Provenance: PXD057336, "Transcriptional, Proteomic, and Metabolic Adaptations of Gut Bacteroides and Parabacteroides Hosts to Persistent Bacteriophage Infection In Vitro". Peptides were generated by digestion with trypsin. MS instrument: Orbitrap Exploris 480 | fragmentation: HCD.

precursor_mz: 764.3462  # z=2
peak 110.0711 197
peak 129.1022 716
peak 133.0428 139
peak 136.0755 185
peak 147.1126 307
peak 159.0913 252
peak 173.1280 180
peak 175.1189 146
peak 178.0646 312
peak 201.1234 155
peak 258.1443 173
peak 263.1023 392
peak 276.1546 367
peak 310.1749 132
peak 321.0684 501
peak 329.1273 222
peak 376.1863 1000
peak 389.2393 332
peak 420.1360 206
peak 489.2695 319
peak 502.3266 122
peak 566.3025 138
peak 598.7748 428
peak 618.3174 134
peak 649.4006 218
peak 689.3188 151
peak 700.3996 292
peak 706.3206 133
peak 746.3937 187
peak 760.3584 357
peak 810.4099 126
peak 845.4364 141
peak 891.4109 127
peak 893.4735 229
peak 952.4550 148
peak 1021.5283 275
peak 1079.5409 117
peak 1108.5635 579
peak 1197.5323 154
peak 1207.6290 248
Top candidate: C(+57.02)C(+57.02)VSGAGALNIDYK
Confidence in the match: fairly confident
Theoretical neutral mass: 1526.6857 Da
Share of listed intensity explained: 33%
Bond coverage: 6 of 13
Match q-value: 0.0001
Order not shown by the fragments: G5-A6, G7-D12
Fragment matches: [(129.1022, "y1-18"), (1108.5635, "y11"), (321.0684, "b2"), (147.1126, "y1"), (1021.5283, "y10"), (1207.6290, "y12"), (893.4735, "y8"), (420.1360, "b3"), (136.0755, "imm. Y"), (133.0428, "a1"), (310.1749, "y2")]